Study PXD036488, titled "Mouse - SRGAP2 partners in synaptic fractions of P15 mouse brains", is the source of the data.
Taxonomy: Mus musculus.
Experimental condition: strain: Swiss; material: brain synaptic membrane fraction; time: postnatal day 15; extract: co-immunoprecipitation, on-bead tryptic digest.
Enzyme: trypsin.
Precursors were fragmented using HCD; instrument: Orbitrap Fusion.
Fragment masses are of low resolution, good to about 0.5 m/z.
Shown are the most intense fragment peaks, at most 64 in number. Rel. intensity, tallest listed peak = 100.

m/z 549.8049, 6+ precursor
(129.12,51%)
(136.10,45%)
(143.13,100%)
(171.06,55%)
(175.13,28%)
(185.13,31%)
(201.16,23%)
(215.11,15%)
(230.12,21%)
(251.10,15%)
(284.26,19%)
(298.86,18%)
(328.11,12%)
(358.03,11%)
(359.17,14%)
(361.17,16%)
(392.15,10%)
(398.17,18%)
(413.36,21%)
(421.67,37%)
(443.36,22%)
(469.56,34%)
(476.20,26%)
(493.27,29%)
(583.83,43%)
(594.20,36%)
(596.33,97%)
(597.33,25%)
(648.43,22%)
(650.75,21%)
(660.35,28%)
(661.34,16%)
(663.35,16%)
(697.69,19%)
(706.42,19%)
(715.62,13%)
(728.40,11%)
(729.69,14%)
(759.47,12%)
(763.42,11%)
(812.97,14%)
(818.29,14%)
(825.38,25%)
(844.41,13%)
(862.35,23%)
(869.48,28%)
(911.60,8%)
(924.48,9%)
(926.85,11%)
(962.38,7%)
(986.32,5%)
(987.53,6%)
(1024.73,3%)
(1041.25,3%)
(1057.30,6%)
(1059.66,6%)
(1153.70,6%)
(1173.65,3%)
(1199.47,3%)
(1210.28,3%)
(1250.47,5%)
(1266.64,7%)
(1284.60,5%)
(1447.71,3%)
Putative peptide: IGILHENFQTLKVEDNFEDIITKPPVRK
Confidence: 99%
Mods: none
Formula: C150H241N39O44
Calculated mass: 3292.7820 Da
Precursor error: +1.1 ppm
Matched intensity: 44%
Protein: Cytoplasmic dynein 1 light intermediate chain 1 (Dync1li1, Q8R1Q8)
Position in protein: 333-360
Species: Mus musculus
Measured neutral mass: 3292.786 Da
Residues the ladder does not order: I1-G2, L4-E6, N7-F8, Q9-T10, K12-D15, N16-F17, D19-I21, T22-K23, P24-K28
Assignments: 129.12: y1-18 | 143.13: a2 | 171.06: b2 | 284.26: b3 | 298.86: y5(2+) | 413.36: y7(2+) | 583.83: y10(2+) | 596.33: y5 | 597.33: y5 iso1 | 648.43: y11(2+) | 663.35: b6 | 706.42: y6-18 | 759.47: b7-18 | 825.38: y7 | 869.48: b15(2+) | 924.48: b8 | 1153.70: b10 | 1266.64: b11